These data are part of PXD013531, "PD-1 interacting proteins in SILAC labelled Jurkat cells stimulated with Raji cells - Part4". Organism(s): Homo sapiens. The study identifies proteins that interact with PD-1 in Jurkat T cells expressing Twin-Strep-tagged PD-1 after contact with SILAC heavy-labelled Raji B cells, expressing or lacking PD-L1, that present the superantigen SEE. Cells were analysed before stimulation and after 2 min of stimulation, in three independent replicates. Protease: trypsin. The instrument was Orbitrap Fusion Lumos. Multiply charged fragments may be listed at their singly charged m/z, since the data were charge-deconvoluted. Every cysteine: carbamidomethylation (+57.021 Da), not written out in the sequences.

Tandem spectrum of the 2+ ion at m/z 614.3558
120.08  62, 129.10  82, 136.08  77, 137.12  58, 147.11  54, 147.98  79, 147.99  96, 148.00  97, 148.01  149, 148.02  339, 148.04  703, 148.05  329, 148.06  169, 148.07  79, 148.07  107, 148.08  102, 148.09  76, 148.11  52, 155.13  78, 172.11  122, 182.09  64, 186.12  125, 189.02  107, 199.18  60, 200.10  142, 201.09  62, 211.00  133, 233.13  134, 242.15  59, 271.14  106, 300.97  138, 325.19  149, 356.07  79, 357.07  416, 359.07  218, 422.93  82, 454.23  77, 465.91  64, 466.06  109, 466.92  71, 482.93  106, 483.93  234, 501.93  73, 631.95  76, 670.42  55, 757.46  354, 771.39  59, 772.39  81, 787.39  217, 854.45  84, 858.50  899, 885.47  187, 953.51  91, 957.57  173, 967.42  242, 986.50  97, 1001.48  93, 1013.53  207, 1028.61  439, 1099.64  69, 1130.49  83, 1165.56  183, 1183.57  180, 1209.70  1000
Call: QAAVTSTSLTIK[+8.0142] (confidence 99%)
Modifications: a heavy SILAC label on K12
Monoisotopic mass: 1226.6962 Da
Error: +0.7 ppm
From protein: B-cell receptor CD22 (CD22, P20273)
Protein positions: 185-196
Measured neutral mass: 1226.697 Da
Residues the ladder does not order: T7-I11
Marked peaks:
137.12: y1-18
155.13: y1
172.11: a2
182.09: b2-18
200.10: b2
242.15: internal AAV
271.14: b3
454.23: b5-17
670.42: y6
757.46: y7
858.50: y8
957.57: y9
1028.61: y10
1099.64: y11